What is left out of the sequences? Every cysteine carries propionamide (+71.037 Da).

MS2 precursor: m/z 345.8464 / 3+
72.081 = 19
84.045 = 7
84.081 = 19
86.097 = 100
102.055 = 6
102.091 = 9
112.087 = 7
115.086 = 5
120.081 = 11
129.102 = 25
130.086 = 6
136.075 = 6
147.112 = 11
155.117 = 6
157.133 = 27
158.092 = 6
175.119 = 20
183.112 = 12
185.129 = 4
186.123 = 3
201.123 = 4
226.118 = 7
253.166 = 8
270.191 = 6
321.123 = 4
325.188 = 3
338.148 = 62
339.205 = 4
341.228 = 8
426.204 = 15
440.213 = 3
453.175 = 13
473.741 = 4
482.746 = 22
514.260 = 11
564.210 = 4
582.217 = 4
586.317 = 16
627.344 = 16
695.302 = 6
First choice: ALRLEDM[Dioxidation]R
Probability: 90%
Not ruled out: none found
Modified residues: dioxidation on M7 | Elemental formula: C41H74N14O15S | Monoisotopic mass: 1034.5179 Da | Mass error: -0.5 ppm | Explained intensity: 64% | Measured neutral mass: 1034.517 Da | Residues the ladder does not order: none
Assigned peaks:
72.081 = 19 "?"
84.045 = 7 "imm E-H2O"
84.081 = 19 "?"
86.097 = 100 "imm L/I"
102.055 = 6 "imm E"
102.091 = 9 "?"
112.087 = 7 "imm R-NH3"
115.086 = 5 "?"
120.081 = 11 "?"
129.102 = 25 "?"
130.086 = 6 "?"
136.075 = 6 "?"
147.112 = 11 "?"
155.117 = 6 "?"
157.133 = 27 "a2+"
158.092 = 6 "y1-NH3+"
175.119 = 20 "y1+"
183.112 = 12 "?"
185.129 = 4 "b2+"
186.123 = 3 "?"
201.123 = 4 "?"
226.118 = 7 "?"
253.166 = 8 "?"
270.191 = 6 "internal-LR"
321.123 = 4 "y2-NH3+"
325.188 = 3 "?"
338.148 = 62 "y2+"
339.205 = 4 "?"
341.228 = 8 "b3+"
426.204 = 15 "y6++"
440.213 = 3 "?"
453.175 = 13 "y3+"
473.741 = 4 "y7-H2O++"
482.746 = 22 "y7++"
514.260 = 11 "internal-RLED"
564.210 = 4 "y4-H2O+"
582.217 = 4 "y4+"
586.317 = 16 "?"
627.344 = 16 "?"
695.302 = 6 "y5+"

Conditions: The study isolates and characterises a virophage (PgVV-14T) that co-infects the alga Phaeocystis globosa together with the giant virus PgV-14T. Proteomics was done on purified viral particles, a virophage-only lysate, and infected versus control cells at early, middle and late infection (4, 6 and 8 h). Sample details: method: Q Exactive HF. Proteolytic enzyme: trypsin. Acquired with HCD fragmentation.